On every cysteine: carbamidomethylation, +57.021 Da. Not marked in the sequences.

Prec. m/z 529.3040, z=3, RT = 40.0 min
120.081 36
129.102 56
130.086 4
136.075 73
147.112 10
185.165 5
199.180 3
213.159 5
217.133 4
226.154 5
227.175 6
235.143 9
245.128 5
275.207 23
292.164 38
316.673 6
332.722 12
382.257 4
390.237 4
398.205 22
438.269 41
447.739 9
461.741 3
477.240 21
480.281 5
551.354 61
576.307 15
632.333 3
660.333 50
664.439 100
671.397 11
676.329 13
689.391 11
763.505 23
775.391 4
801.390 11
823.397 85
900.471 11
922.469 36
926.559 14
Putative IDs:
  FPKDTAYVLLYKK (confident)
PTMs: none; Chemical formula: C78H120N16O19; Theoretical neutral mass: 1584.8916 Da; Precursor error: -0.9 ppm; Backbone bonds with an ion: 9 of 12; Protein match: Ubiquitin carboxyl-terminal hydrolase 38 (USP38, Q8NB14)
Marked peaks:
120.081 36 imm F
129.102 56 y1-H2O
130.086 4 y1-NH3
136.075 73 imm Y
147.112 10 y1
185.165 5 int. VL-CO
199.180 3 int. LL-CO
213.159 5 int. VL
217.133 4 a2
226.154 5 int. PK
227.175 6 int. LL
235.143 9 ?
245.128 5 b2
275.207 23 y2
292.164 38 int. YK
316.673 6 ?
332.722 12 y5^2+
382.257 4 y6^2+
390.237 4 int. LLY
398.205 22 ?
438.269 41 y3
447.739 9 ?
461.741 3 b8^2+
477.240 21 ?
480.281 5 y12^3+
551.354 61 y4
576.307 15 ?
632.333 3 ?
660.333 50 b6
664.439 100 y5
671.397 11 y11^2+
676.329 13 int. PKDTAY
689.391 11 ?
763.505 23 y6
775.391 4 ?
801.390 11 ?
823.397 85 b7
900.471 11 ?
922.469 36 b8
926.559 14 ?

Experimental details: Species of origin: Homo sapiens. Proteins were cut into peptides with trypsin. Peptides were fragmented with HCD.